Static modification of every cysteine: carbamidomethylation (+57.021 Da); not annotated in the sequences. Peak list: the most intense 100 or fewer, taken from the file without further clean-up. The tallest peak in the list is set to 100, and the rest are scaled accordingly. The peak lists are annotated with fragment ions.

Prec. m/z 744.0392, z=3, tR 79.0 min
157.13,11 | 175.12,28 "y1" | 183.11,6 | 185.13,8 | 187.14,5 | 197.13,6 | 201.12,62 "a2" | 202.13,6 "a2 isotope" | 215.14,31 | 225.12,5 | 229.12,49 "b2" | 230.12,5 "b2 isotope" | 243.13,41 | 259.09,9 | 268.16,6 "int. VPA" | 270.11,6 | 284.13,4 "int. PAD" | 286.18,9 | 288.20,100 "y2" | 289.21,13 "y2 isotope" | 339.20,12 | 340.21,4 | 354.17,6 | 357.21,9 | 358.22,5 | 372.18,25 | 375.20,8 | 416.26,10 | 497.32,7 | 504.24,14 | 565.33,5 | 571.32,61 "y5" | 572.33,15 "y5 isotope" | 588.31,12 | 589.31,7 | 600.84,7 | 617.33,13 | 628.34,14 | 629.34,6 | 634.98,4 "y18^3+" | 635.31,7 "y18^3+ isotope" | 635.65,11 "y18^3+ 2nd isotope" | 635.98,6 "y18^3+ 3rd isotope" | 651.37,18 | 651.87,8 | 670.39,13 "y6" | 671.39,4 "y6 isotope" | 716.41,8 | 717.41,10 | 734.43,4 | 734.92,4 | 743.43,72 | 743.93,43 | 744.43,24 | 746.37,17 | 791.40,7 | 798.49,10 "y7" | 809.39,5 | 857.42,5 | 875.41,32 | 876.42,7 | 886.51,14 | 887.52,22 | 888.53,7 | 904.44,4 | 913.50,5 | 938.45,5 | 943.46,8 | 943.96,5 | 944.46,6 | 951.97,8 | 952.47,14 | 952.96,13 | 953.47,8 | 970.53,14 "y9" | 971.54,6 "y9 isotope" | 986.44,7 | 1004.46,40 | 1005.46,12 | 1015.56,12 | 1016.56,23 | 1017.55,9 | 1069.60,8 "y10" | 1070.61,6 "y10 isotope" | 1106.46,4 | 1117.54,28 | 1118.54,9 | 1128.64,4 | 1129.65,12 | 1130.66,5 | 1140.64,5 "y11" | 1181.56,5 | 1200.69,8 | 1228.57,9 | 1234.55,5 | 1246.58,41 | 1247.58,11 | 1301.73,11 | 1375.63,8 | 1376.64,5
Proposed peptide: DIVPGDIVEVAVGDKVPADIR, carrying an iron(III) ion in place of three protons (+52.911 Da) at an undetermined site
Probability correct: 0.70
Competing matches: DIVPGDIVEVAVGDKVPADLR plus an iron(III) ion in place of three protons (+52.911 Da), site not determined (0.20)

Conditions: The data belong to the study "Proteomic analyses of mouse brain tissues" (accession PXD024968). Sample source (organism): Mus musculus. Digestion enzyme: trypsin. Measured on Q Exactive HF (HCD).